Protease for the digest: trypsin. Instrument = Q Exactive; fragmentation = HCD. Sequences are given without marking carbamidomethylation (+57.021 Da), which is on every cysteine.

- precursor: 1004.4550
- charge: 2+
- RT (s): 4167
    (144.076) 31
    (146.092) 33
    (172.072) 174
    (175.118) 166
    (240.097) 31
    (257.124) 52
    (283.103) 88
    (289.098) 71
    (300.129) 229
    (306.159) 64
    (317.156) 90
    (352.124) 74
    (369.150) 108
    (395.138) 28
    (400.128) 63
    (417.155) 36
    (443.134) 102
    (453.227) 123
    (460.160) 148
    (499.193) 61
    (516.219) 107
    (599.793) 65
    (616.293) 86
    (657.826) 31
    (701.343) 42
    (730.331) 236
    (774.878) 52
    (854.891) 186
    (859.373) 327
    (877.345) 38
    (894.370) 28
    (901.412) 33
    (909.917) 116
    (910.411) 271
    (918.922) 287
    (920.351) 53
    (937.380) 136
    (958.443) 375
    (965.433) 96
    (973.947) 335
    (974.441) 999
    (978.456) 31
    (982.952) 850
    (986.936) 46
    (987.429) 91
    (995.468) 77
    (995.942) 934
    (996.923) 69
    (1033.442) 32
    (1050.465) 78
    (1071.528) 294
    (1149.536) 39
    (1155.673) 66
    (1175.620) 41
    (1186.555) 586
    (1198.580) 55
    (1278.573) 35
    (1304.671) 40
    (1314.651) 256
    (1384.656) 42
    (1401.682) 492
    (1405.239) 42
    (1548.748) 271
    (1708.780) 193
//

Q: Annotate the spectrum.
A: 175.118 [y1 +R]; 306.159 [y2 +M]; 453.227 [y3 +F]; 616.293 [y4 +Y]; 730.331 [y5 +N]; 859.373 [y6 +E]; 958.443 [y7 +V]; 1071.528 [y8 +I]; 1186.555 [y9 +D]; 1314.651 [y10 +K]; 657.826 [y10(2+)]; 1401.682 [y11 +S]; 701.343 [y11(2+)]; 1548.748 [y12 +F]; 774.878 [y12(2+)]; 1708.780 [y13 +C]; 854.891 [y13(2+)]; 918.922 [y14(2+) +Q]; 172.072 [b1 +(+43.01)-Q]; 300.129 [b2 +Q]; 460.160 [b3 +C]; 937.380 [b7]; 1050.465 [b8 +I]; 1149.536 [b9 +V]; 1278.573 [b10 +E]; 1384.656 [y11-17]; 909.917 [y14-18(2+)]; 910.411 [y14-17(2+)]; 283.103 [b2-17]; 443.134 [b3-17]; 920.351 [b7-17]; 1033.442 [b8-17]; 144.076 [a1]; 995.942 [p-17(2+)]; 289.098 [internal QC]; 395.138 [internal CFS]

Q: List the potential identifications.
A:
1) (+43.01)-QQCFSKDIVENYFMR: probable, 85%

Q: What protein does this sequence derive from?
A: Transcription intermediary factor 1-beta (TRIM28, Q13263), residues 122 to 136.